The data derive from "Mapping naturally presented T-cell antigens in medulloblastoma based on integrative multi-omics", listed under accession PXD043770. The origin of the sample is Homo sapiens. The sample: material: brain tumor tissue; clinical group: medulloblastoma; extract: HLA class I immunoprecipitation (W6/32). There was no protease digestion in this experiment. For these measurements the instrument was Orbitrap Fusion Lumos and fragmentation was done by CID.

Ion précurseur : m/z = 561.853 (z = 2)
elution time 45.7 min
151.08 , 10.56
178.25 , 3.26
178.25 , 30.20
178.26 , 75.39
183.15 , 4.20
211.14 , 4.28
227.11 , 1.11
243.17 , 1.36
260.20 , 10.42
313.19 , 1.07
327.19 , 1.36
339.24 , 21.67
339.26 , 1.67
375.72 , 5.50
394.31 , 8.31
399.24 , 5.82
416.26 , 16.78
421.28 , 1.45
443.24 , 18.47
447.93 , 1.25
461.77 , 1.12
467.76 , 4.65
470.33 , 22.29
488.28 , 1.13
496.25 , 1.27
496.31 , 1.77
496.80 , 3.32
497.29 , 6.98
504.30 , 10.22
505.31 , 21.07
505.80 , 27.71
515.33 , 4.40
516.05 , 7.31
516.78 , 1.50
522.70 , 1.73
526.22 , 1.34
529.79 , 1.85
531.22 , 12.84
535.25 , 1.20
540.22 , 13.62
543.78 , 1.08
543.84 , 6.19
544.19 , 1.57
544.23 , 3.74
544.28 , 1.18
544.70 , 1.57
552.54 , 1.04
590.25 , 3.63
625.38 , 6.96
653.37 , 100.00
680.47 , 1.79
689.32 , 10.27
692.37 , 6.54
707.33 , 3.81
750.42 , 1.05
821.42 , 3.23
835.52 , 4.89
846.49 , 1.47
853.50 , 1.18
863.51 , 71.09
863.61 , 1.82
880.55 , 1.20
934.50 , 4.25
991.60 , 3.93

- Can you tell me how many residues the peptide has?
  10 residues in total.

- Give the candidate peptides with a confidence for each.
  RSAQPLPLKI (confident, 98%)

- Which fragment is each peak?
  260.20 is y2 | 470.33 is y4 | 680.47 is y6 | 443.24 is b4 | 653.37 is b6 | 327.19 is b6++ | 750.42 is b7 | 375.72 is b7++ | 863.51 is b8 | 991.60 is b9 | 496.31 is b9++ | 243.17 is y2-NH3 | 227.11 is b2-NH3 | 846.49 is b8-NH3 | 625.38 is a6 | 835.52 is a8 | 339.24 is internal PLK | 421.28 is internal PLPL

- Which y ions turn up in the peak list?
  y2, y4 and y6.